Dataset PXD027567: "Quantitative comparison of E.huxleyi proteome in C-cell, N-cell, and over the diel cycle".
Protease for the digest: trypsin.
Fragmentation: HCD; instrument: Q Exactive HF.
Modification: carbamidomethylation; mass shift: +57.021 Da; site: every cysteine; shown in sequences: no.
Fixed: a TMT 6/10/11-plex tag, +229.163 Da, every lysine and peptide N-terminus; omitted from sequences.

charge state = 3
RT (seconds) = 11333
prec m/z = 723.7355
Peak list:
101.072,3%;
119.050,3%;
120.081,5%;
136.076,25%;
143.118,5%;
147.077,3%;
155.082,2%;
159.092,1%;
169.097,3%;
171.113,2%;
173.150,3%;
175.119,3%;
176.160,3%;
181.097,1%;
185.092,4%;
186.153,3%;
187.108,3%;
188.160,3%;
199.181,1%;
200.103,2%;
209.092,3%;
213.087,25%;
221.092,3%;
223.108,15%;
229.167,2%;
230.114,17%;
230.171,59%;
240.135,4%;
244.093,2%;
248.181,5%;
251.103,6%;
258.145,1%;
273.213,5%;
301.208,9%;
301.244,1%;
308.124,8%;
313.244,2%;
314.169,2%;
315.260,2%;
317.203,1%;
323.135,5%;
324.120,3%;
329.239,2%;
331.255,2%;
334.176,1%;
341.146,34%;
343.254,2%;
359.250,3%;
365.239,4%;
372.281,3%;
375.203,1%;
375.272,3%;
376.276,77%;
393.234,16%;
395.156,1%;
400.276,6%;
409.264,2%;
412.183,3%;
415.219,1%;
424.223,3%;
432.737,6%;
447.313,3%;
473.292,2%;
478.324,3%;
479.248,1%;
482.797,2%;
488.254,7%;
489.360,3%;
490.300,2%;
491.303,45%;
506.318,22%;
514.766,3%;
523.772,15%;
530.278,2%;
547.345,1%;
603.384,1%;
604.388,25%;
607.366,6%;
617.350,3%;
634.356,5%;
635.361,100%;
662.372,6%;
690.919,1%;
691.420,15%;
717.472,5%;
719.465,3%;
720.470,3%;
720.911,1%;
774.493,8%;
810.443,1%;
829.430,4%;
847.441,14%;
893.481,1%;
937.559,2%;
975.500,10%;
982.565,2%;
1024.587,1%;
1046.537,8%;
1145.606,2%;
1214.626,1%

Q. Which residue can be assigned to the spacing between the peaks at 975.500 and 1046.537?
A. The distance between the peaks is 71.037, which fits the residue mass of alanine (A), 71.037.

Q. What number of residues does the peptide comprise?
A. 15 amino acid residues.

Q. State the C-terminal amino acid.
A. K, lysine.

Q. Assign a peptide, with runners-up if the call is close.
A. YLEPDQAVSYGLIDK
Probability correct: 99%
Lower-ranked matches: n/a

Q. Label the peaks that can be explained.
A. {"y1": 376.276, "y2": 491.303, "y3": 604.388, "y4": 717.472, "y5": 774.493, "y6": 937.559, "y7": 1024.587, "b1": 393.234, "b2": 506.318, "b3": 635.361, "b5": 847.441, "b6": 975.500, "b7": 1046.537, "b8": 1145.606, "y1-NH3": 359.250, "y2-H2O": 473.292, "b3-H2O": 617.350, "b5-H2O": 829.430, "b9-H2O": 1214.626, "a1": 365.239, "a2": 478.324, "a3": 607.366, "internal-AV-CO": 143.118, "internal-VS-H2O": 169.097, "internal-AV": 171.113, "internal-PD-CO": 185.092, "internal-VS": 187.108, "internal-QA": 200.103, "internal-PD": 213.087, "internal-YG": 221.092, "internal-SY-CO": 223.108, "internal-AVS-H2O": 240.135, "internal-DQ": 244.093, "internal-SY": 251.103, "internal-AVS": 258.145, "internal-SYG": 308.124, "internal-YGL": 334.176, "internal-PDQ": 341.146, "internal-PDQA": 412.183, "Q immonium": 101.072, "Y immonium": 136.076, "cleaved tag": 230.171}